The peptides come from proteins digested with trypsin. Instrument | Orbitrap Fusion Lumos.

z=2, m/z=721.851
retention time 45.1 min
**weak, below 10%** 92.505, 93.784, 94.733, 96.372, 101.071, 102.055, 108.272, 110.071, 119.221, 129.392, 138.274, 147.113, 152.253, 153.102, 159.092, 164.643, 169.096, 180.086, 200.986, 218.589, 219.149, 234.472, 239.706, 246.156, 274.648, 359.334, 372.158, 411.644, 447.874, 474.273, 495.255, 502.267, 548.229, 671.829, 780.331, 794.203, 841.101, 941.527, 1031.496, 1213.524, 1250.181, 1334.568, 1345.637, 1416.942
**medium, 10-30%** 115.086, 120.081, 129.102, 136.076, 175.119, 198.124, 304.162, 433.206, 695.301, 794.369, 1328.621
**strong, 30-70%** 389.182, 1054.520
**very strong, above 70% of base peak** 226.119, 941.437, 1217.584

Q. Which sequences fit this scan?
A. PQYIFVFDEER (99%)

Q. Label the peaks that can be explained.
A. 1217.584 [y9], 226.119 [b2], 941.437 [y7], 1054.520 [y8], 389.182 [b3], 794.369 [y6], 695.301 [y5], 433.206 [y3], 304.162 [y2], 175.119 [y1], 136.076 [imm(Y)], 1328.621 [y10-NH3], 198.124 [a2], 120.081 [imm(F)], 502.267 [b4], 474.273 [a4], 548.229 [y4], 1345.637 [y10], 372.158 [b3-NH3], 102.055 [imm(E)], 101.071 [imm(Q)]

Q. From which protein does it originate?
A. Alkaline phosphatase family protein (CTI16_11080, A0AAJ3V8Y9), residues 374 to 384 (other genes whose proteins hold it: 13).

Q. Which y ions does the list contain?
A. y1, y2, y3, y4, y5, y6, y7, y8, y9 and y10.